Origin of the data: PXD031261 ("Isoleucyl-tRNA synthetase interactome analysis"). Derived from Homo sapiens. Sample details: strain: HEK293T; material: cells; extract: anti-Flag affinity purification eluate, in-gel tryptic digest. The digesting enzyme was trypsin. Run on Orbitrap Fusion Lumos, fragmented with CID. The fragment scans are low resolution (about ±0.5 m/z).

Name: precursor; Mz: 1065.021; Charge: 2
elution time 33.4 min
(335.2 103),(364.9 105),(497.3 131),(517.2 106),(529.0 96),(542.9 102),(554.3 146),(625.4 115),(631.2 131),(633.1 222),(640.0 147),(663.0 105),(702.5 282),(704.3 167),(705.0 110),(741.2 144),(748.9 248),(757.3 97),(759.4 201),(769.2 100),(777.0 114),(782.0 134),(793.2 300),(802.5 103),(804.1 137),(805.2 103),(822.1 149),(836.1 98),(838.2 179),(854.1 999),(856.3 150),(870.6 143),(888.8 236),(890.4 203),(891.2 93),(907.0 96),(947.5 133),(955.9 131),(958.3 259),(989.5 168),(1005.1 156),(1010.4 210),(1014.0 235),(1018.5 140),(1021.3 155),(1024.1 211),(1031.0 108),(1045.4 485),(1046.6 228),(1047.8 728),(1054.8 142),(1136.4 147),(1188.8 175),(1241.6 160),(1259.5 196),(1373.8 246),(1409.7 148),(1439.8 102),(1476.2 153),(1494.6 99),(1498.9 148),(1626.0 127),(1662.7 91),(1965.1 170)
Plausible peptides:
  VLTAEELNAAQTSVAYGC(+47.98)IK, very low
Peak annotations:
702.5	y6
989.5	y9 +TSV
1188.8	y11 +AQ
1259.5	y12 +A
1373.8	y13 +N
870.6	b8
1498.9	b15
625.4	b6-H2O
1409.7	b14-H2O
1965.1	b19-H2O
1241.6	b12 or y12-H2O